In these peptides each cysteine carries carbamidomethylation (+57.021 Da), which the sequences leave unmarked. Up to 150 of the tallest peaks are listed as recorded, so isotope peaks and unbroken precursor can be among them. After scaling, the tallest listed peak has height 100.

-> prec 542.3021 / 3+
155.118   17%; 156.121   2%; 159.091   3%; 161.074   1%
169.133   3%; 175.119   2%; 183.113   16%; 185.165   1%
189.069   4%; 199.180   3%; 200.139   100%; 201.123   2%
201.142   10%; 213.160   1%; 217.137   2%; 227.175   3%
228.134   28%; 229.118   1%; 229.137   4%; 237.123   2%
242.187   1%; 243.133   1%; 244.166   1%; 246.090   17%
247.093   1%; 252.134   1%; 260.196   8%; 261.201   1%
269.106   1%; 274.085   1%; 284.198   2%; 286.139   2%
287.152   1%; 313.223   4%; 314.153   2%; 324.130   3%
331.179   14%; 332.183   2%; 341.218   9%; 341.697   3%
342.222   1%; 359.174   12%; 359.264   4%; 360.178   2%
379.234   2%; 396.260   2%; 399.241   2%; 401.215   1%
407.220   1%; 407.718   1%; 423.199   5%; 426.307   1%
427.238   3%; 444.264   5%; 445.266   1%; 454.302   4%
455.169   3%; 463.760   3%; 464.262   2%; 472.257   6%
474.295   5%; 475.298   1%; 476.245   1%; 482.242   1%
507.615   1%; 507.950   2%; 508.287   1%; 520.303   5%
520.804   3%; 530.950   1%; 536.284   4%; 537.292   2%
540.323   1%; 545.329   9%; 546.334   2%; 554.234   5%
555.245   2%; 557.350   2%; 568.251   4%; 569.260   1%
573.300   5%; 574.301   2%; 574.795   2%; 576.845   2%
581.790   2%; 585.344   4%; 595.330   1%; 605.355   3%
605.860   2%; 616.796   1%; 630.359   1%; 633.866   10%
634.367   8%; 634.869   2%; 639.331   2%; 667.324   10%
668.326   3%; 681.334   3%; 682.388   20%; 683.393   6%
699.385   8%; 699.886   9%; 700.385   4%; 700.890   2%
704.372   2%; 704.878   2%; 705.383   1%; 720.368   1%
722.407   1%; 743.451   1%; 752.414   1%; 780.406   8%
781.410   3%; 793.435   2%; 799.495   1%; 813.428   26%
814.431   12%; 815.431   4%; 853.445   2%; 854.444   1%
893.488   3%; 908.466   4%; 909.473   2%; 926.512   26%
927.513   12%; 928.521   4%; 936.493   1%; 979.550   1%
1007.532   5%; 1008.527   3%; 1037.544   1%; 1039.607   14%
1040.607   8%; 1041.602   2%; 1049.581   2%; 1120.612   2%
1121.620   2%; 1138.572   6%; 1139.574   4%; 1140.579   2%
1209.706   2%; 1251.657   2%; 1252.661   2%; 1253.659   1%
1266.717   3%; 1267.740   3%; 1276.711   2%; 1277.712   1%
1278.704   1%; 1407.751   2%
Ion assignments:
- y2, 260.196
- y3, 359.264
- y4, 474.295
- y5, 545.329
- y6, 682.388
- y6^2, 341.697
- y7, 813.428
- y7^2, 407.220
- y8, 926.512
- y8^2, 463.760
- y9^2, 520.303
- y10^2, 576.845
- y11, 1209.706
- y11^2, 605.355
- y12, 1266.717
- y12^2, 633.866
- b2, 228.134
- b3, 359.174
- b7, 699.385
- y2-18, 242.187
- a2, 200.139
- a3, 331.179
- internal-MG-28, 161.074
- internal-VI-28, 185.165
- internal-MG, 189.069
- internal-LL-28, 199.180
- internal-VI, 213.160
- internal-LL, 227.175
- internal-MGG, 246.090
- internal-MH, 269.106
- internal-GLL, 284.198
- internal-ADV, 286.139
- internal-HAD, 324.130
- internal-GGLL, 341.218
- internal-HADV, 423.199
- internal-MHAD, 455.169
- a2 13C, 201.142
- b2 13C, 229.137
- internal-MGG 13C, 247.093
- y2 13C, 261.201
- a3 13C, 332.183
- internal-GGLL 13C, 342.222
- b3 13C, 360.178
- y8^2 13C, 464.262
- y4 13C, 475.298
- y9^2 13C, 520.804
- y5 13C, 546.334
- y11^2 13C, 605.860
- y12^2 13C, 634.367
- y12^2 13C2, 634.869
- y6 13C, 683.393
- b7 13C, 700.385
- y7 13C, 814.431
- y7 13C2, 815.431
- y8 13C, 927.513
- y8 13C2, 928.521
Potential peptides:
1. NIMGGLLLMHADVIK, secure, 99%
Mods: none; Elemental formula: C72H125N19O19S2; Error: +0.3 ppm; Explained intensity: 62%; Source protein: Uncharacterized protein aq_328 (aq_328, O66665); Residues: 133-147; Taxon: Aquifex aeolicus

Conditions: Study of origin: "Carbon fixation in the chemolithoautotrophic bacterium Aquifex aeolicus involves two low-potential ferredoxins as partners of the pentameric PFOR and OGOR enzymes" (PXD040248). Derived from Aquifex aeolicus. The proteins were cleaved with trypsin. Mass spectrometer: Q Exactive. Fragmentation method: HCD.